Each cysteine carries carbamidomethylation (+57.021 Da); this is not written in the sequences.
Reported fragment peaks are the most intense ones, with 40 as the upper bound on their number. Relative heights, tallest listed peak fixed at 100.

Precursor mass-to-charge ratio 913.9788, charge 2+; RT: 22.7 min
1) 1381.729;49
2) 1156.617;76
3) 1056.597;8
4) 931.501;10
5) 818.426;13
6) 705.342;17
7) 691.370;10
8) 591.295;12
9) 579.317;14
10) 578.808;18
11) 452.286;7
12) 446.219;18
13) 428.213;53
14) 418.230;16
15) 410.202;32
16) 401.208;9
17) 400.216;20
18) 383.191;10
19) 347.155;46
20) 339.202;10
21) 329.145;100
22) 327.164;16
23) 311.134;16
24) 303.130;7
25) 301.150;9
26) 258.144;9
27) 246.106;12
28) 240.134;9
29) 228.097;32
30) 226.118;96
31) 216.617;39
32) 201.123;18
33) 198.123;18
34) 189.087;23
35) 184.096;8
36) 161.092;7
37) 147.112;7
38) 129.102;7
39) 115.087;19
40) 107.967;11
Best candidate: TSGTVPQPQLLNSK[Succinyl]EK, probability 99%
Modified residues: succinylation on K14
Share of listed intensity explained: 75%
Cleavages seen: 10 of 15
Protein: Probable leucine--tRNA ligase, mitochondrial (Lars2, Q8VDC0)
Position in protein: 706-721
Precursor neutral mass: 1825.943 Da
Residues whose order the peaks leave open: T1-S2, P6-Q7, P8-Q9, S13-E15
Marked peaks:
m/z 147.112: y(1)
m/z 591.295: y(4)
m/z 705.342: y(5)
m/z 818.426: y(6)
m/z 931.501: y(7)
m/z 1156.617: y(9)
m/z 578.808: y(9)++
m/z 1381.729: y(11)
m/z 691.370: y(11)++
m/z 189.087: b(2)
m/z 246.106: b(3)
m/z 347.155: b(4)
m/z 446.219: b(5)
m/z 129.102: y(1)-H2O
m/z 258.144: y(2)-H2O
m/z 228.097: b(3)-H2O
m/z 329.145: b(4)-H2O
m/z 428.213: b(5)-H2O
m/z 161.092: a(2)
m/z 418.230: a(5)
m/z 198.123: PQ-CO internal
m/z 201.123: TV internal
m/z 226.118: PQ internal
m/z 339.202: PQL internal
m/z 452.286: PQLL internal

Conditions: The origin of the sample is Mus musculus. The protease used was trypsin. Setup: Q Exactive HF, HCD.